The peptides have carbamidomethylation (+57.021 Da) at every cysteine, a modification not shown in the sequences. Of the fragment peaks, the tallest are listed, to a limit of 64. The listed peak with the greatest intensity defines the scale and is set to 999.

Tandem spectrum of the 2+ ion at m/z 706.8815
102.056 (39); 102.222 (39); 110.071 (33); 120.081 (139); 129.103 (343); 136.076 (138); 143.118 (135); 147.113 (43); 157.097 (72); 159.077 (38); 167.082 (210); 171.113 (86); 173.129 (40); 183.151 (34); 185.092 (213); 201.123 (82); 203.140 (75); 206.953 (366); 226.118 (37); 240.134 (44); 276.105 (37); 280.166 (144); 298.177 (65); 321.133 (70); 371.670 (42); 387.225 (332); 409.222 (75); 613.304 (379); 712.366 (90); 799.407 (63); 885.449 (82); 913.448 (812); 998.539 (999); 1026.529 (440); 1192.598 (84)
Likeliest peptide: NRNIDVSNLPSLA, probability 99%
Chemical formula: C59H101N19O21
Calculated monoisotopic mass: 1411.7419 Da
Precursor mass error: +4.6 ppm
Matched intensity: 60%
Backbone bonds with an ion: 6 of 12
Protein's organism: Saccharomyces cerevisiae
Measured neutral mass: 1411.748 Da
Residues whose order the peaks leave open: N1-D5, P10-S11, L12-A13
Assignments: 203.140: y2; 387.225: y4; 613.304: b5; 712.366: b6; 799.407: b7; 913.448: b8; 1026.529: b9; 1192.598: b11-H2O; 885.449: a8; 998.539: a9; 280.166: int(LPS-H2O); 298.177: int(LPS)

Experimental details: Derived from Saccharomyces cerevisiae. The sample: strain: S288C (BY4741); material: cells; extract: anti-MYC immunoprecipitate. Digest: trypsin. The measurements were made on Q Exactive HF.